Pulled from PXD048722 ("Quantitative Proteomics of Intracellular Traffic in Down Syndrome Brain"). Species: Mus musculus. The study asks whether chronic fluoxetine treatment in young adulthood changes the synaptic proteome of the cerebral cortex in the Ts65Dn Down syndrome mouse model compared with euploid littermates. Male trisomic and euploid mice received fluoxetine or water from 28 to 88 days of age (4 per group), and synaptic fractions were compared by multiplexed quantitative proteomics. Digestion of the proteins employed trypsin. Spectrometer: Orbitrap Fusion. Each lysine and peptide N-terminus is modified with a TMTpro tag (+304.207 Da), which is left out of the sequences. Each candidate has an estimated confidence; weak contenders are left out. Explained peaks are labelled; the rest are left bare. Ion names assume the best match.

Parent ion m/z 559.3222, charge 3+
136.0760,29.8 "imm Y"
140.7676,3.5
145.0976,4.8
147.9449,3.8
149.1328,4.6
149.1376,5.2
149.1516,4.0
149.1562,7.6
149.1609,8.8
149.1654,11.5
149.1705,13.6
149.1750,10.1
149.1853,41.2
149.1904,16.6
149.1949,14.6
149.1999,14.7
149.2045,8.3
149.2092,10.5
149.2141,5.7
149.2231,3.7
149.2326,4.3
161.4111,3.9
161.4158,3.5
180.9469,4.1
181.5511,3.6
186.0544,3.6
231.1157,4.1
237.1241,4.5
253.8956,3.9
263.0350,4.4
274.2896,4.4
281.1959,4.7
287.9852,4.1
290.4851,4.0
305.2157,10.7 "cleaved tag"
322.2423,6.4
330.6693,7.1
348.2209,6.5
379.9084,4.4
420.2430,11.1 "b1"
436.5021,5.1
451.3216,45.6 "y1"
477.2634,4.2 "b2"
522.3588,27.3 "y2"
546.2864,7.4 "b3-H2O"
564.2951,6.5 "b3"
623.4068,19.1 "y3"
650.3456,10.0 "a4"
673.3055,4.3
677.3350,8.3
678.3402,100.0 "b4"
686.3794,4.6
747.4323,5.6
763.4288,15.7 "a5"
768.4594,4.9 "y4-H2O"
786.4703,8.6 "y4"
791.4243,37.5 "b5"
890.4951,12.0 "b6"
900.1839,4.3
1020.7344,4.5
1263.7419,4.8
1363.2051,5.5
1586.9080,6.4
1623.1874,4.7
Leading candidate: DGSNIVYTAK, 99%
PTMs: only the fixed ones | Molecular formula: C62[13C]14H124N14[15N]4O23 | Monoisotopic mass: 1674.9438 Da | Intensity explained: 51% | Backbone bonds with an ion: 9 of 9 | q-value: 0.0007 | Protein match: DnaJ homolog subfamily B member 4 (Dnajb4, Q9D832) | Protein's organism: Mus musculus